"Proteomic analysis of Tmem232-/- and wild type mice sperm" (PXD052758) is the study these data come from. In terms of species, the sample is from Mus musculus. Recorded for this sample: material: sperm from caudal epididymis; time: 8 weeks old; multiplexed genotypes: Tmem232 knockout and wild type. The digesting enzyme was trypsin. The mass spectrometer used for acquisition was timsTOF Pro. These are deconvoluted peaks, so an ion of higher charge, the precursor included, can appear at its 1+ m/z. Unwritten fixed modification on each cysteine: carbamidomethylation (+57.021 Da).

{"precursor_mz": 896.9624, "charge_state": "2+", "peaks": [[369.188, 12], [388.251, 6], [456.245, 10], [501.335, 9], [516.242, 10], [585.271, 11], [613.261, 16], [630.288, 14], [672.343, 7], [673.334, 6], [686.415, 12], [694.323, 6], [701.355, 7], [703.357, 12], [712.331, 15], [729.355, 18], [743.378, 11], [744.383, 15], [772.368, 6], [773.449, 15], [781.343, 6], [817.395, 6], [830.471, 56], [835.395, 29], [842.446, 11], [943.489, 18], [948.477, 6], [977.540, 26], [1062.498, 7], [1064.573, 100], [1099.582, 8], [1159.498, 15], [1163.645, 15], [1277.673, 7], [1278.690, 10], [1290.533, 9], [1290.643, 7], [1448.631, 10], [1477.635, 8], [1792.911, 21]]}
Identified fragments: 388.251 is y3; 501.335 is y4; 686.415 is y7; 773.449 is y8; 830.471 is y9; 977.540 is y10; 1064.573 is y11; 1163.645 is y12; 1277.673 is y13; 516.242 is b4; 630.288 is b5; 729.355 is b6; 369.188 is b3-18; 613.261 is b5-17; 712.331 is b6-17; 701.355 is a6; 1792.911 is p; 456.245 is int. IENV
Rank 1: WSIENVSFGSGGALLQK, confident
Modifications: none; Molecular formula: C81H125N21O25; Monoisotopic mass: 1791.9155 Da; Share of listed intensity explained: 62%; Source protein: Nicotinamide phosphoribosyltransferase (Nampt, Q99KQ4); Location: 373-389